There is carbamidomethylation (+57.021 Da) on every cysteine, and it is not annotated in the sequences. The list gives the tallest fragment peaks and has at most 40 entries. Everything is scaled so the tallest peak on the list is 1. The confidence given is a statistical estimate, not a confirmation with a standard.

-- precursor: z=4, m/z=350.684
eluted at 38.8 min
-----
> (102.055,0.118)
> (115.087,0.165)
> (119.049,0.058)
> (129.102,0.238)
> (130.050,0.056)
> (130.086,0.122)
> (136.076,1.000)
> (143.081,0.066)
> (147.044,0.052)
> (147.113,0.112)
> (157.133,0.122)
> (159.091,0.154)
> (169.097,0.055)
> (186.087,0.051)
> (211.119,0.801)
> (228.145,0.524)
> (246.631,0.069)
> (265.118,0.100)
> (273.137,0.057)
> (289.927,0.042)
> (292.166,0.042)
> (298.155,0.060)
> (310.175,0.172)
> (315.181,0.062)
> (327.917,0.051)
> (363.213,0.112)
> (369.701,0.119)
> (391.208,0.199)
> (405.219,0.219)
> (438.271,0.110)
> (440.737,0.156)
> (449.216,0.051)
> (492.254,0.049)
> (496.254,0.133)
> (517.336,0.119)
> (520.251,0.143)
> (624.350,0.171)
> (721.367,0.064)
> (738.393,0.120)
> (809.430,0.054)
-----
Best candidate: ARYEAANWKYK
Certainty: 0.99
Not ruled out: none in contention
Mods: none | Chemical formula: C65H94N18O17 | Theoretical neutral mass: 1398.7044 Da | Explained intensity: 86% | Precursor neutral mass: 1398.707 Da
What each peak is:
ion	m/z
immonium Y	136.076
b(2)-NH3	211.119
b(2)	228.145
y(1)-H2O	129.102
y(6)(2+)	405.219
b(3)	391.208
y(2)	310.175
y(4)	624.350
AA-CO internal	115.087
y(7)(2+)	440.737
immonium W	159.091
b(4)	520.251
y(8)-H2O(2+)	496.254
y(1)-NH3	130.086
y(5)	738.393
y(5)(2+)	369.701
immonium E	102.055
y(1)	147.113
a(3)	363.213
y(3)	438.271
AA internal	143.081
y(5)-NH3	721.367
WK internal	315.181
y(6)	809.430
AN internal	186.087
RYE internal	449.216
a(4)	492.254
y(2)-H2O	292.166

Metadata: Sample species: Homo sapiens. Recorded for this sample: clinical group: acute myeloid leukemia; method: Q Exactive LC-MS/MS. Proteolysis was carried out with trypsin. Fragmented using HCD.